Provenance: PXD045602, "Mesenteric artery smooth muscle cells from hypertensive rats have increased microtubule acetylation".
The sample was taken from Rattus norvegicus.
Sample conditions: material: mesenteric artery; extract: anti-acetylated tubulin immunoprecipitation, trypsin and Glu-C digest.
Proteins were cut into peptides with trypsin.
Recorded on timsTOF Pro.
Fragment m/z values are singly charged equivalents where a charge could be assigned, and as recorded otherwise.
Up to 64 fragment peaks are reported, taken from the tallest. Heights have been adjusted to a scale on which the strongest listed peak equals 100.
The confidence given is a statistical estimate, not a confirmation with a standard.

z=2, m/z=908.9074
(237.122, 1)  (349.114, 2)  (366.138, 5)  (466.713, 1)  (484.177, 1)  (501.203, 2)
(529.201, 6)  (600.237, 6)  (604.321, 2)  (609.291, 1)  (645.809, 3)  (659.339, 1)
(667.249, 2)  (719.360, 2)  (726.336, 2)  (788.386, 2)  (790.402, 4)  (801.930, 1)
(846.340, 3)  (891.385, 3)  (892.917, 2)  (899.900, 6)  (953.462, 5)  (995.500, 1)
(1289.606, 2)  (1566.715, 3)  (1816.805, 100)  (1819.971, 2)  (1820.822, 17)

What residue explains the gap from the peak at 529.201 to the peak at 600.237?
Taking the difference yields 71.036, in agreement with alanine (A), residue mass 71.037.

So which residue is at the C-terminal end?
The residue is arginine (R).

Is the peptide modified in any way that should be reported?
Yes - deamidation on N3.

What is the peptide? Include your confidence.
SYN(deam)YATYYADSVKDR
Est. probability: 85%

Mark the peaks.
precursor	1816.805
b4	529.201
precursor-H2O^2+	899.900
b5	600.237
y8	953.462
y7	790.402
y13	1566.715
b7-H2O	846.340
y12^2+	726.336
y6	719.360
y10^2+	609.291

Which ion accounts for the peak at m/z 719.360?
Assignment for m/z 719.360: y6, i.e. the last 6 residues (DSVKDR), charge 1+.

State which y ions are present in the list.
y6, y7, y8, y10, y12 and y13.

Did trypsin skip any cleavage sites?
Missed after K13; count 1.